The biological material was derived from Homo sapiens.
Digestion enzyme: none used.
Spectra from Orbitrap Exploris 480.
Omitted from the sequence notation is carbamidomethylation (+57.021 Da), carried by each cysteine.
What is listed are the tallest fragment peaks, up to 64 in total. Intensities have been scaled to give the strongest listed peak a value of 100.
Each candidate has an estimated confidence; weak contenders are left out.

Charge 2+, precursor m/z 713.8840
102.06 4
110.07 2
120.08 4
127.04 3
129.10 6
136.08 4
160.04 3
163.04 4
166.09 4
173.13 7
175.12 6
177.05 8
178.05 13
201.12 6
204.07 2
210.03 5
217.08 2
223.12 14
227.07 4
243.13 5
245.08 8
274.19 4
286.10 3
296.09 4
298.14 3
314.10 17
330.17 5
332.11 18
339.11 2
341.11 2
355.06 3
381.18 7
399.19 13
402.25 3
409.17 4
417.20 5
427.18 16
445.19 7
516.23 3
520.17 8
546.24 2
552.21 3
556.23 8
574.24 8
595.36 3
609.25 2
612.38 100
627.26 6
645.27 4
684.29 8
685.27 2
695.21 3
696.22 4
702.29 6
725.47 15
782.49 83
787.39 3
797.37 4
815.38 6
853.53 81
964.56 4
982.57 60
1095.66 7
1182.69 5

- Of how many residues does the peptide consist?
  A total of 13 residues.

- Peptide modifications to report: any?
  Nope.

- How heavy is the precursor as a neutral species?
  Taking the proton mass 1.00728 off the m/z and then multiplying by 2 gives 1425.753 Da.

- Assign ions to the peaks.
  y1+ +R = 175.12 | y2+ +V = 274.19 | y3+ +Q = 402.25 | y5+ +PL = 612.38 | y6+ +L = 725.47 | y7+ +G = 782.49 | y8+ +A = 853.53 | y9+ +E = 982.57 | y10+ +L = 1095.66 | y11+ +S = 1182.69 | b2+ +ED = 245.08 | b3+ +S = 332.11 | b4+ +L = 445.19 | b5+ +E = 574.24 | b6+ +A = 645.27 | b7+ +G = 702.29 | b8+ +L = 815.38 | y5-NH3+ = 595.36 | y9-H2O+ = 964.56 | b2-H2O+ = 227.07 | b3-H2O+ = 314.10 | b4-H2O+ = 427.18 | b5-H2O+ = 556.23 | b6-H2O+ = 627.26 | b7-H2O+ = 684.29 | b8-H2O+ = 797.37 | a1+ = 102.06 | a2+ = 217.08 | a4+ = 417.20 | a5+ = 546.24 | a8+ = 787.39 | internal SL-CO = 173.13 | internal SL = 201.12 | internal LE = 243.13 | internal SLE = 330.17

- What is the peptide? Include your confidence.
  EDSLEAGLPLQVR, 99%